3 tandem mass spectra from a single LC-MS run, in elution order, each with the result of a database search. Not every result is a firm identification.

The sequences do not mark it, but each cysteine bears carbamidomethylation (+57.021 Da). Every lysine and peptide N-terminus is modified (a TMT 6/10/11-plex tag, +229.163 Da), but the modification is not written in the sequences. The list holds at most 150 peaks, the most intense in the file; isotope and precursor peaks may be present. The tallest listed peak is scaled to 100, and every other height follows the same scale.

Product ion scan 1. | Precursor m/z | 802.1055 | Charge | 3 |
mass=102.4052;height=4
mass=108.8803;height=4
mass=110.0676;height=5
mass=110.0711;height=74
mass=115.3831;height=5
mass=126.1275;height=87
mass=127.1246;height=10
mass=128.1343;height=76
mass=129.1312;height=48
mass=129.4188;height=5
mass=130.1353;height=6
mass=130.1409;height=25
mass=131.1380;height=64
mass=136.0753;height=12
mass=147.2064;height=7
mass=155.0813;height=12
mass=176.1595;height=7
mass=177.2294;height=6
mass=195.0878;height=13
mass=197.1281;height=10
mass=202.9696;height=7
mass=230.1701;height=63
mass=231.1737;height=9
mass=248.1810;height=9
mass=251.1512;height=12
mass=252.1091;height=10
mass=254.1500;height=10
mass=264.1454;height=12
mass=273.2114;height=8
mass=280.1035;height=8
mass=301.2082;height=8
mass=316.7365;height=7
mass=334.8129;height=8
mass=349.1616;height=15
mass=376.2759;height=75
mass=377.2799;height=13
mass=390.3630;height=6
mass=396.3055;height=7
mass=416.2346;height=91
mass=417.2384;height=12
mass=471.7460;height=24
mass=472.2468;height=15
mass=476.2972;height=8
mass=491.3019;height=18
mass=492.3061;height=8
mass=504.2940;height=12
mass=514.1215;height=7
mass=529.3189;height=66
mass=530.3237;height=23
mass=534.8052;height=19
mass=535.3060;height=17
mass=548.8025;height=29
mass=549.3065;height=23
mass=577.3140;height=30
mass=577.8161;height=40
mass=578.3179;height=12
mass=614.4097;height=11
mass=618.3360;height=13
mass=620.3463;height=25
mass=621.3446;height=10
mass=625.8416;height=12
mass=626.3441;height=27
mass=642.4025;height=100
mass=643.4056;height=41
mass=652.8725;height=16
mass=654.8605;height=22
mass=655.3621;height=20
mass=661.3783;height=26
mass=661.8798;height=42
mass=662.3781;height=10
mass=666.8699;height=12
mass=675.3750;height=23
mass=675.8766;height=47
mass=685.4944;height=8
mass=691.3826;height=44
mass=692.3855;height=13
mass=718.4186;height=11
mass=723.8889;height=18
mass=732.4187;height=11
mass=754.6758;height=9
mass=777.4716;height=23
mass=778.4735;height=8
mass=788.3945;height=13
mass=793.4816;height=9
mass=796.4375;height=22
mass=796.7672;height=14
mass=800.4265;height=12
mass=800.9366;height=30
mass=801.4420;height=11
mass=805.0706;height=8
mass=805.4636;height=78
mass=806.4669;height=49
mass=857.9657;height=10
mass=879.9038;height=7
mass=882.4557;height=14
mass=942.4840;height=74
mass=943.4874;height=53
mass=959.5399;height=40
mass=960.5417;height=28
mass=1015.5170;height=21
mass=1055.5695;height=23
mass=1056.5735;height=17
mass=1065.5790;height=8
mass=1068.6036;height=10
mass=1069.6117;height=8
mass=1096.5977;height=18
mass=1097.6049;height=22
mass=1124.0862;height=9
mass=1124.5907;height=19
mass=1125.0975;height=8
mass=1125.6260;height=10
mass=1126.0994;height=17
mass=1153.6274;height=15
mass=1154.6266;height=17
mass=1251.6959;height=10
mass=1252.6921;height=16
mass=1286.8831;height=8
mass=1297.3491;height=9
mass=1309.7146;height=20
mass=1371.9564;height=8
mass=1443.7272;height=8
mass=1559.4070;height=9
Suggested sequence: ADIIYPGHGPVIHNAEDK
Confidence in the match: 0.99
Not ruled out: -
Mass error: -0.2 ppm; Bond coverage: 15 of 17; Measured neutral mass: 2403.295 Da
Peak labels: y1 +K 376.2759 | y2 +D 491.3019 | y3 +E 620.3463 | y4 +A 691.3826 | y6 +HN 942.4840 | y6++ 471.7460 | y7 +I 1055.5695 | y8 +V 1154.6266 | y8++ 577.8161 | y9 +P 1251.6959 | y9++ 626.3441 | y10++ +G 654.8605 | y13++ +PGH 800.4265 | b1 +A 301.2082 | b2 +D 416.2346 | b3 +I 529.3189 | b4 +I 642.4025 | b5 +Y 805.4636 | b7 +PG 959.5399 | b8 +H 1096.5977 | b8++ 548.8025 | b9 +G 1153.6274 | b9++ 577.3140 | b10++ +P 625.8416 | b11++ +V 675.3750 | y5-NH3 788.3945 | a1 273.2114 | a4 614.4097 | a5 777.4716 | a8 1068.6036 | a9 1125.6260 | parent-NH3+++ 796.4375 | internal PG 155.0813 | internal GH 195.0878 | internal PV 197.1281 | internal IH 251.1512 | internal HN 252.1091 | internal GPV 254.1500 | internal PGHG 349.1616 | Imm-H 110.0711 | Imm-Y 136.0753 | intact tag 230.1701 | tag reporter 126.1275 | tag reporter 127.1246 | tag reporter 128.1343 | tag reporter 129.1312 | tag reporter 130.1353 | tag reporter 130.1409 | tag reporter 131.1380 | intact tag isotope 231.1737 | y1 isotope 377.2799 | b2 isotope 417.2384 | y6++ isotope 472.2468 | y2 isotope 492.3061 | b3 isotope 530.3237 | b8++ isotope 549.3065 | y8++ isotope 578.3179 | y3 isotope 621.3446 | b4 isotope 643.4056 | y10++ isotope 655.3621 | y4 isotope 692.3855 | a5 isotope 778.4735 | parent-NH3+++ isotope 796.7672 | b5 isotope 806.4669 | y6 isotope 943.4874 | b7 isotope 960.5417 | y7 isotope 1056.5735 | a8 isotope 1069.6117 | b8 isotope 1097.6049

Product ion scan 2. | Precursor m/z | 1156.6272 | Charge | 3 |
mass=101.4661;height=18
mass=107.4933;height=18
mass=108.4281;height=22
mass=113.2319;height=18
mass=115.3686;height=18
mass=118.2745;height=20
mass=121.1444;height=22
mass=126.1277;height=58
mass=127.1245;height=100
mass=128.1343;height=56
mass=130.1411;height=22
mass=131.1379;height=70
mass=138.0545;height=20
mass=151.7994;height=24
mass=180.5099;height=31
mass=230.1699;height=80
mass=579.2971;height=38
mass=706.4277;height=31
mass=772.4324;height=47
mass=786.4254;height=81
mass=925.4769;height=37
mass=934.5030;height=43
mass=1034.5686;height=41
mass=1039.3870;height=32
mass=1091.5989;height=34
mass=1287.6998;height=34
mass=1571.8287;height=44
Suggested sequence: YGEATFTGTGKPAQVTIQYSGTVFEK
Confidence in the match: 0.60
Not ruled out: -
Measured neutral mass: 3466.860 Da
Peak labels: y9 1287.6998 | b3 +YGE 579.2971 | b11 1571.8287 | b11++ 786.4254 | b14++ +PAQ 934.5030 | b16++ +VT 1034.5686 | intact tag 230.1699 | tag reporter 126.1277 | tag reporter 127.1245 | tag reporter 128.1343 | tag reporter 130.1411 | tag reporter 131.1379

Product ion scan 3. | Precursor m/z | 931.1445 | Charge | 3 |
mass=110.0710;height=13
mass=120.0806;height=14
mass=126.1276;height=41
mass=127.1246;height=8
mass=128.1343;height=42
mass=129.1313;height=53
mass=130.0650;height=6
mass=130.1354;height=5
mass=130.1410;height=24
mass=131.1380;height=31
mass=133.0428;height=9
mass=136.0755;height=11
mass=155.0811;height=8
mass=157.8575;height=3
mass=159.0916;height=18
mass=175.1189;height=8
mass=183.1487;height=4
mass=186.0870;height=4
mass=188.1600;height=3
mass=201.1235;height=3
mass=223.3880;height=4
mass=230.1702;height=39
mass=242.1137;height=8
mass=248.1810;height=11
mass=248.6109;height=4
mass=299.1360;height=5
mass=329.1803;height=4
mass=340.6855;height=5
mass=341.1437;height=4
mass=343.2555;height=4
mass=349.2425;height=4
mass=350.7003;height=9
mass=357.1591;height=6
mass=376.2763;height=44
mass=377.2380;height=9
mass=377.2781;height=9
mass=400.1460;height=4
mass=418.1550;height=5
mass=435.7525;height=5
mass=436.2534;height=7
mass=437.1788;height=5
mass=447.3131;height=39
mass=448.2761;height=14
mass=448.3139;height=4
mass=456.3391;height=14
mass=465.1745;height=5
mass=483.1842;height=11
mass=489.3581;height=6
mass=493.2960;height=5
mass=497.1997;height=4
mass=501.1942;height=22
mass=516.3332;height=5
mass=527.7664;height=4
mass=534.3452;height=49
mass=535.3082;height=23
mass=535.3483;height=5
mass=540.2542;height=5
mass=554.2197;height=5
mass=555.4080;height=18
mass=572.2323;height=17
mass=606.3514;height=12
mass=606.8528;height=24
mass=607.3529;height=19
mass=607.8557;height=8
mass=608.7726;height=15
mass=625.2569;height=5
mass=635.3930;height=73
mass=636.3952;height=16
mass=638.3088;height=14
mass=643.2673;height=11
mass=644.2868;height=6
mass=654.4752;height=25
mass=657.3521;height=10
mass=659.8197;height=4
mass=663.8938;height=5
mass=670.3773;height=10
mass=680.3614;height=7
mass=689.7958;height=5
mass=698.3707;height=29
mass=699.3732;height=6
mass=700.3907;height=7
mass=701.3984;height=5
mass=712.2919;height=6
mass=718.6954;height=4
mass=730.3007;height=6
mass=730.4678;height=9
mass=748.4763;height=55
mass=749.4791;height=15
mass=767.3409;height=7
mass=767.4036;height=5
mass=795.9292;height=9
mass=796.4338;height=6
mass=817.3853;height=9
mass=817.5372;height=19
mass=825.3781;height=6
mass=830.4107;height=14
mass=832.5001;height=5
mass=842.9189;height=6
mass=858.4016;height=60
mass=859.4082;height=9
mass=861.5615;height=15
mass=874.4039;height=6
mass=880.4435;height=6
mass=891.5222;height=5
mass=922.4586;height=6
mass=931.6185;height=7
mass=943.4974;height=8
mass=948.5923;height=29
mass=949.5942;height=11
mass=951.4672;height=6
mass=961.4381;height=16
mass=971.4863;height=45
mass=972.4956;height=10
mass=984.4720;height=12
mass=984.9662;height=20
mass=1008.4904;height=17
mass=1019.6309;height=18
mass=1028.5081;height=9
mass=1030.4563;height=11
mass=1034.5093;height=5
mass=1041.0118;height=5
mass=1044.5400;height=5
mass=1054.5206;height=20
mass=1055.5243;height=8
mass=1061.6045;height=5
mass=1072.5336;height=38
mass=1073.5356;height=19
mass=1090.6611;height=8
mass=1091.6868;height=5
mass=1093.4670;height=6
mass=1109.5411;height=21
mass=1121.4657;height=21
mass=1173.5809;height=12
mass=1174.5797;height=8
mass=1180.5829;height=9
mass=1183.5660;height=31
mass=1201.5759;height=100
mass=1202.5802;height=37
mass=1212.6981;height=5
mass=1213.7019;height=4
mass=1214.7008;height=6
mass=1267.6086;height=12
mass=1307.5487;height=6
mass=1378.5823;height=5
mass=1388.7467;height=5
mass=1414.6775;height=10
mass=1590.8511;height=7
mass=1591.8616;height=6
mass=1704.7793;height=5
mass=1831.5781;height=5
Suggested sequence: FASYCLTEPGSGSDAASLLTSAK
Confidence in the match: 0.99
Not ruled out: -
Mass error: -1.2 ppm; Bond coverage: 17 of 22; Measured neutral mass: 2790.412 Da
Peak labels: y1 +K 376.2763 | y2 +A 447.3131 | y3 +S 534.3452 | y4 +T 635.3930 | y5 +L 748.4763 | y6 +L 861.5615 | y7 +S 948.5923 | y8 +A 1019.6309 | y9 +A 1090.6611 | y15 1590.8511 | y15++ 795.9292 | b1 +F 377.2380 | b2 +A 448.2761 | b3 +S 535.3082 | b4 +Y 698.3707 | b5 +C 858.4016 | b6 +L 971.4863 | b7 +T 1072.5336 | b8 +E 1201.5759 | y3-H2O 516.3332 | y5-H2O 730.4678 | b4-H2O 680.3614 | b7-H2O 1054.5206 | b8-H2O 1183.5660 | a1 349.2425 | a4 670.3773 | a5 830.4107 | a6 943.4974 | a7 1044.5400 | a8 1173.5809 | internal PG 155.0811 | internal SL 201.1235 | internal PGS 242.1137 | internal PGSG 299.1360 | internal PGSGSD 501.1942 | Imm-F 120.0806 | Imm-C(cam) 133.0428 | Imm-Y 136.0755 | intact tag 230.1702 | tag reporter 126.1276 | tag reporter 127.1246 | tag reporter 128.1343 | tag reporter 129.1313 | tag reporter 130.1354 | tag reporter 130.1410 | tag reporter 131.1380 | y1 isotope 377.2781 | y2 isotope 448.3139 | y3 isotope 535.3483 | y4 isotope 636.3952 | b4 isotope 699.3732 | y5 isotope 749.4791 | y15++ isotope 796.4338 | b5 isotope 859.4082 | y7 isotope 949.5942 | b6 isotope 972.4956 | b7-H2O isotope 1055.5243 | b7 isotope 1073.5356 | a8 isotope 1174.5797 | b8 isotope 1202.5802 | y15 isotope 1591.8616

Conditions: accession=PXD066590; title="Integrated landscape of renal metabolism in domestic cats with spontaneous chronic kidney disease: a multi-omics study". Species: Felis catus. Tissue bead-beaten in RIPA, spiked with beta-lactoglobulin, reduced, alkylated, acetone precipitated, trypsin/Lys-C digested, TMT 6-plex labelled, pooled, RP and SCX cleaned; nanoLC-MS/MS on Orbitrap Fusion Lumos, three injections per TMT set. Experimental condition: material: kidney medulla. The digest was prepared with trypsin. The experiment used Orbitrap Fusion Lumos as its mass spectrometer.